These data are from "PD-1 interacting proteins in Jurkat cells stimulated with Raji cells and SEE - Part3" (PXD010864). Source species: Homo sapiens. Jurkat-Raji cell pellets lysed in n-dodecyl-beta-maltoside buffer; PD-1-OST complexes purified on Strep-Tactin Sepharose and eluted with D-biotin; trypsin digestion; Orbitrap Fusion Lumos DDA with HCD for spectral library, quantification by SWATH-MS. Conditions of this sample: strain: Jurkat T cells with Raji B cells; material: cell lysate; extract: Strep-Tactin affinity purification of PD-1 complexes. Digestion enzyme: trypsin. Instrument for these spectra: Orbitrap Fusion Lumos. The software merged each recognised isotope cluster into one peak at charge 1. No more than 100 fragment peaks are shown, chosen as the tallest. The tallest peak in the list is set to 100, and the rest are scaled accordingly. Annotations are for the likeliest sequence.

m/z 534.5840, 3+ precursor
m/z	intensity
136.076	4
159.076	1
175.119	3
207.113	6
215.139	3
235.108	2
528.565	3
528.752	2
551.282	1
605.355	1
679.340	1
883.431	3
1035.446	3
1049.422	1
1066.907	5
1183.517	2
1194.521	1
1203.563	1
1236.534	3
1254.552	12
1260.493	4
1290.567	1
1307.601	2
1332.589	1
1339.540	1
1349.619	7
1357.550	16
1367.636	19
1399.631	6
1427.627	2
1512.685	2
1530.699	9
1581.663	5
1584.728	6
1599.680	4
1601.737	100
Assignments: 175.119 (y_1 +R); 1183.517 (y_9); 1254.552 (y_10 +A); 1367.636 (y_11 +I); 1530.699 (y_12 +Y); 235.108 (b_2 +AY); 1290.567 (b_11); 1427.627 (b_12 +H); 1236.534 (y_10-H2O); 1349.619 (y_11-H2O); 1512.685 (y_12-H2O); 207.113 (a_2); 1399.631 (a_12); 1601.737 (parent); 136.076 (imm Y)
Likeliest peptide: AYIAYELNSVQHR and a calcium ion in place of two protons (+37.947 Da), position not fixed by the fragments, 0.90
Observed mass: 1600.730 Da